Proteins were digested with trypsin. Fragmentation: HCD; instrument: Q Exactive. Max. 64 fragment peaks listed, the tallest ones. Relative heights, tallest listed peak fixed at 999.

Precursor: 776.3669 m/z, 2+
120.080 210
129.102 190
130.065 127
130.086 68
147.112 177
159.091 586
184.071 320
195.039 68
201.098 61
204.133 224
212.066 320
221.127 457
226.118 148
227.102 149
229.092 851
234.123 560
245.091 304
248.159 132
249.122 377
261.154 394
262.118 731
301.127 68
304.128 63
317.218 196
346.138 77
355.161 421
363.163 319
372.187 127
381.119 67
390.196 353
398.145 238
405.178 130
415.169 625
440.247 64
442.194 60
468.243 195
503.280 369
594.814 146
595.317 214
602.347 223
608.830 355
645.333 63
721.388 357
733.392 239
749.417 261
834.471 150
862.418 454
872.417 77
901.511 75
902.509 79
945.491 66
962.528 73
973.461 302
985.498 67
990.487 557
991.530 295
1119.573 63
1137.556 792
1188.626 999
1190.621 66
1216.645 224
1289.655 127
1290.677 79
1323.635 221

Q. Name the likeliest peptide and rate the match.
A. NNWFQEMVIEGGK (0.99)

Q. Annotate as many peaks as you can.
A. 147.112 [y1 +K]; 204.133 [y2 +G]; 261.154 [y3 +G]; 390.196 [y4 +E]; 503.280 [y5 +I]; 602.347 [y6 +V]; 733.392 [y7 +M]; 990.487 [y9 +QE]; 1137.556 [y10 +F]; 1323.635 [y11 +W]; 229.092 [b2 +NN]; 415.169 [b3 +W]; 129.102 [y1-H2O]; 130.086 [y1-NH3]; 372.187 [y4-H2O]; 973.461 [y9-NH3]; 212.066 [b2-NH3]; 398.145 [b3-NH3]; 201.098 [a2]; 301.127 [internal NW]; 405.178 [internal FQE]; 120.080 [immonium F]; 159.091 [immonium W]

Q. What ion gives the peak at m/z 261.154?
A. The peak at m/z 261.154 is the ion y3, which here means the last 3 residues (GGK), charge 1+.

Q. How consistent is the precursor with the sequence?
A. Expected m/z 776.3667; deviation +0.3 ppm.

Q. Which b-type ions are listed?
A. b2 and b3.

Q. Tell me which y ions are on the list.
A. y1, y2, y3, y4, y5, y6, y7, y9, y10 and y11.